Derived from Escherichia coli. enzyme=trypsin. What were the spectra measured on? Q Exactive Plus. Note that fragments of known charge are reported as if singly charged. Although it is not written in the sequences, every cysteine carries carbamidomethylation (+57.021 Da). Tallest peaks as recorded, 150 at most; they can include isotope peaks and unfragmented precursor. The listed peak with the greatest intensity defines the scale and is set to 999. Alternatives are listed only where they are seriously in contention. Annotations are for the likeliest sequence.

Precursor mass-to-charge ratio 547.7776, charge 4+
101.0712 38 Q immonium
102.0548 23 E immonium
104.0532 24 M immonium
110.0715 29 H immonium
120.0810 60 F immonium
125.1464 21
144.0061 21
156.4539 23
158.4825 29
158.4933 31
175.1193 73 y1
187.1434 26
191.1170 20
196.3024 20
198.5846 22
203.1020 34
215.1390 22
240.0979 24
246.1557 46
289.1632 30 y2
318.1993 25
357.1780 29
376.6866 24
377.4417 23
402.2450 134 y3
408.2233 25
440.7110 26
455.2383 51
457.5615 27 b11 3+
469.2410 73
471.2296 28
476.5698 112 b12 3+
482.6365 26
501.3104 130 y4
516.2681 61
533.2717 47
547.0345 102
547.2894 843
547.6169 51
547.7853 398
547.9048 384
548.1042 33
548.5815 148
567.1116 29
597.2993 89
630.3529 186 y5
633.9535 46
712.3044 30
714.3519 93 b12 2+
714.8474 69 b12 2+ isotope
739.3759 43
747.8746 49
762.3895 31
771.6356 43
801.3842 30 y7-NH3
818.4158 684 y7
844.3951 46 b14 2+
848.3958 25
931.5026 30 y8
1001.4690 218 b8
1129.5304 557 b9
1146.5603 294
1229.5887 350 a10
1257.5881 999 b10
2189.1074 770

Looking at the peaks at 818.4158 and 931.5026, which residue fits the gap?
The interval measures 113.0868 and matches leucine or isoleucine (L/I), residue mass 113.0841.

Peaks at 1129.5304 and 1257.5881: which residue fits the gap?
The separation is 128.0577, consistent with glutamine (Q) at residue mass 128.0586.

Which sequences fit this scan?
FRGREM(ox)AHQQIGMEVLNR
Certainty: 0.99